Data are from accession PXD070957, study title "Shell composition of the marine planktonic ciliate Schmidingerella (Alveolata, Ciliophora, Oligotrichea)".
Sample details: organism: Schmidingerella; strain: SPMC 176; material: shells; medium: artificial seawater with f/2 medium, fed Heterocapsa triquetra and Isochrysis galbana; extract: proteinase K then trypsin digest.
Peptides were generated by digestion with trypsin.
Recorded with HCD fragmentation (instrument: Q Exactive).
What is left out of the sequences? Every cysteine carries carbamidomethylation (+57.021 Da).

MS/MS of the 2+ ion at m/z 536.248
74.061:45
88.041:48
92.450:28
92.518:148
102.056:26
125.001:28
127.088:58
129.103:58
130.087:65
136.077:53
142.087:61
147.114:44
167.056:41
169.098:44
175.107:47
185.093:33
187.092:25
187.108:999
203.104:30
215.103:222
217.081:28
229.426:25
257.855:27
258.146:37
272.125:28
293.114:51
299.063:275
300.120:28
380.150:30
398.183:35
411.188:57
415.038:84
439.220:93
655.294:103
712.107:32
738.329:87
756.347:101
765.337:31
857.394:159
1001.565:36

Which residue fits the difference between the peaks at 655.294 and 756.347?
Delta = 101.053; match: threonine (T) (residue mass 101.048).

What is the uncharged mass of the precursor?
The m/z less the proton mass (1.00728), all multiplied by 2, is 1070.481 Da.

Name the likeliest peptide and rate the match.
  DVTTSEYEK	0.99

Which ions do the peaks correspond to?
74.061,imm. T
88.041,a(1)
102.056,imm. E
129.103,y(1)-H2O
130.087,y(1)-NH3
136.077,imm. Y
147.114,y(1)
175.107,internal TT-CO
185.093,internal TT-H2O
187.108,a(2)
203.104,internal TT
215.103,b(2)
217.081,internal SE
258.146,y(2)-H2O
293.114,internal EY
439.220,y(3)
655.294,y(5)
738.329,y(6)-H2O
756.347,y(6)
857.394,y(7)

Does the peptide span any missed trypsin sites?
None present.

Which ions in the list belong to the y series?
y1, y3, y5, y6 and y7.

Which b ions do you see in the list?
b2.

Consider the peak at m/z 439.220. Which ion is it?
mz=439.220; ion=y(3); description=the last 3 residues (YEK), charge 1+